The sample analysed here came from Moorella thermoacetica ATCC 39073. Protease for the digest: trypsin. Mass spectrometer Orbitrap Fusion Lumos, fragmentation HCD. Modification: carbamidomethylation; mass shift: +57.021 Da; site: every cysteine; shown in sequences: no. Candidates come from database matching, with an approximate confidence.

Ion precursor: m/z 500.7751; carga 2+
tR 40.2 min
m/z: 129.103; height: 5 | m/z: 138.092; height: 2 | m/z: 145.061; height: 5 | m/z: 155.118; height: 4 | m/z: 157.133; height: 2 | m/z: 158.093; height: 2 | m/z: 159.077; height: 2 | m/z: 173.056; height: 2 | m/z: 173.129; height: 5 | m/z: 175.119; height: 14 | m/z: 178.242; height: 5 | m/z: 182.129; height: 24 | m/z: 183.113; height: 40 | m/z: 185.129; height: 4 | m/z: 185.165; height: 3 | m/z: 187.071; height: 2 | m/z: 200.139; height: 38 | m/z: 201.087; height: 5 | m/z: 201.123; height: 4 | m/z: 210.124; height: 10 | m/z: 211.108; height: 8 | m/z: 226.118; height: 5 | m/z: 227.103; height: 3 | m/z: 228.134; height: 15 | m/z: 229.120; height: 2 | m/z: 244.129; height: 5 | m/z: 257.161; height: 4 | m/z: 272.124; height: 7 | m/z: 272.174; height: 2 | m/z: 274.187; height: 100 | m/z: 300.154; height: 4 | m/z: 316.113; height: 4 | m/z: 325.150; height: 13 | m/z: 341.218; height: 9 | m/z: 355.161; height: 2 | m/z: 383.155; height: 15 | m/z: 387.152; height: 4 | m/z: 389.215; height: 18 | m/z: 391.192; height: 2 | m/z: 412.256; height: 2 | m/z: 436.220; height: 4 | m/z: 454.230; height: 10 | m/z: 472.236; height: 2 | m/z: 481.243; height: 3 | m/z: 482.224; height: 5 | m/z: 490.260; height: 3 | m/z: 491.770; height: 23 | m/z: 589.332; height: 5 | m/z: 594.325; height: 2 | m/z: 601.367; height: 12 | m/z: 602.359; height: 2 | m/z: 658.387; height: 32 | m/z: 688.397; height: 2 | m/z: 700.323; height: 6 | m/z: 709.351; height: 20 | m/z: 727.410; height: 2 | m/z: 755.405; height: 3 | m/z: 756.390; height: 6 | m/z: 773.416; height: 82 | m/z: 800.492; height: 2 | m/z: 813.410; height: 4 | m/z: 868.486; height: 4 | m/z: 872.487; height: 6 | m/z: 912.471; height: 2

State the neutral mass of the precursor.
The neutral mass is 999.536 Da, from (m/z − 1.00728) × 2.

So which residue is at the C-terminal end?
R, arginine.

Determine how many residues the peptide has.
9 amino acid residues.

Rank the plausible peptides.
* QVDGVLDVR | 99%

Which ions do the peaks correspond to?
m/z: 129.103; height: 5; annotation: unassigned | m/z: 138.092; height: 2; annotation: unassigned | m/z: 145.061; height: 5; annotation: int. DG-28 | m/z: 155.118; height: 4; annotation: unassigned | m/z: 157.133; height: 2; annotation: unassigned | m/z: 158.093; height: 2; annotation: y1-17 | m/z: 159.077; height: 2; annotation: unassigned | m/z: 173.056; height: 2; annotation: int. DG | m/z: 173.129; height: 5; annotation: unassigned | m/z: 175.119; height: 14; annotation: y1 | m/z: 178.242; height: 5; annotation: unassigned | m/z: 182.129; height: 24; annotation: unassigned | m/z: 183.113; height: 40; annotation: unassigned | m/z: 185.129; height: 4; annotation: unassigned | m/z: 185.165; height: 3; annotation: unassigned | m/z: 187.071; height: 2; annotation: unassigned | m/z: 200.139; height: 38; annotation: a2 | m/z: 201.087; height: 5; annotation: unassigned | m/z: 201.123; height: 4; annotation: int. LD-28 | m/z: 210.124; height: 10; annotation: b2-18 | m/z: 211.108; height: 8; annotation: b2-17 | m/z: 226.118; height: 5; annotation: unassigned | m/z: 227.103; height: 3; annotation: unassigned | m/z: 228.134; height: 15; annotation: b2 | m/z: 229.120; height: 2; annotation: int. LD | m/z: 244.129; height: 5; annotation: unassigned | m/z: 257.161; height: 4; annotation: y2-17 | m/z: 272.124; height: 7; annotation: int. VDG | m/z: 272.174; height: 2; annotation: unassigned | m/z: 274.187; height: 100; annotation: y2 | m/z: 300.154; height: 4; annotation: unassigned | m/z: 316.113; height: 4; annotation: unassigned | m/z: 325.150; height: 13; annotation: b3-18 | m/z: 341.218; height: 9; annotation: unassigned | m/z: 355.161; height: 2; annotation: unassigned | m/z: 383.155; height: 15; annotation: b4-17 | m/z: 387.152; height: 4; annotation: unassigned | m/z: 389.215; height: 18; annotation: y3 | m/z: 391.192; height: 2; annotation: unassigned | m/z: 412.256; height: 2; annotation: unassigned | m/z: 436.220; height: 4; annotation: unassigned | m/z: 454.230; height: 10; annotation: unassigned | m/z: 472.236; height: 2; annotation: unassigned | m/z: 481.243; height: 3; annotation: b5-18 | m/z: 482.224; height: 5; annotation: b5-17 | m/z: 490.260; height: 3; annotation: unassigned | m/z: 491.770; height: 23; annotation: parent-18^2 | m/z: 589.332; height: 5; annotation: unassigned | m/z: 594.325; height: 2; annotation: b6-18 | m/z: 601.367; height: 12; annotation: y5 | m/z: 602.359; height: 2; annotation: unassigned | m/z: 658.387; height: 32; annotation: y6 | m/z: 688.397; height: 2; annotation: unassigned | m/z: 700.323; height: 6; annotation: unassigned | m/z: 709.351; height: 20; annotation: b7-18 | m/z: 727.410; height: 2; annotation: unassigned | m/z: 755.405; height: 3; annotation: y7-18 | m/z: 756.390; height: 6; annotation: y7-17 | m/z: 773.416; height: 82; annotation: y7 | m/z: 800.492; height: 2; annotation: unassigned | m/z: 813.410; height: 4; annotation: unassigned | m/z: 868.486; height: 4; annotation: unassigned | m/z: 872.487; height: 6; annotation: y8 | m/z: 912.471; height: 2; annotation: unassigned
Another precursor seems to contribute: VREDAELVVVSER [z=3] - 391.192 y3 | 490.260 y4 | 589.332 y5 | 688.397 y6 | 700.323 b6 | 813.410 b7